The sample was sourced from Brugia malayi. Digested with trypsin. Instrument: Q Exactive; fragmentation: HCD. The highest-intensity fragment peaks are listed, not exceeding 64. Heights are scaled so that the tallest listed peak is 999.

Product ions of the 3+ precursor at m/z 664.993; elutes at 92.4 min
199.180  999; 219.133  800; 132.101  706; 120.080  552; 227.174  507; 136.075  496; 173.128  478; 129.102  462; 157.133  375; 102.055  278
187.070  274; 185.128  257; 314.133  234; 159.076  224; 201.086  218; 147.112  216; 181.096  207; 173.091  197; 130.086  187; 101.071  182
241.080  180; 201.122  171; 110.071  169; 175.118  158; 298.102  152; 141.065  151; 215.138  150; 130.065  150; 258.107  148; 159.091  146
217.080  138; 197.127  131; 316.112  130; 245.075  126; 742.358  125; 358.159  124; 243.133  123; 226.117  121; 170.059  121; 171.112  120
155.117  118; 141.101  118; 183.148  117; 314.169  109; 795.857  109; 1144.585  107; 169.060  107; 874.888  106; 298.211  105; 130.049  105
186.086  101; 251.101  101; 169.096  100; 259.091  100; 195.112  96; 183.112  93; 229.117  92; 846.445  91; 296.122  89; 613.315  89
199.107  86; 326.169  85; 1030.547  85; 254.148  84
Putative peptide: LLAEGEEPTDYKDELASL
Confidence: strong, 90%
Chemical formula: C87H137N19O34
Monoisotopic mass: 1991.9575 Da
Intensity explained: 42%
Protein match: BMA-VEM-1 (Bma-vem-1, A0A0K0JGJ7)
Residues: 151-168
Observed mass: 1991.957 Da
Order not fixed by the main ion series: E4-E6, P8-E14, L15-A16
Labelled peaks: imm E (102.06) | y1 (132.10) | imm Y (136.08) | a2 (199.18) | y2-H2O (201.12) | y2 (219.13) | b2 (227.17) | internal-AEG (258.11) | internal-PTD-H2O (296.12) | internal-EGE-H2O (298.10) | b3 (298.21) | internal-PTD (314.13) | internal-LAE (314.17) | internal-EGE (316.11) | internal-DEL (358.16) | b6 (613.32) | b7 (742.36) | b14^2+ (795.86) | y16-H2O^2+ (874.89)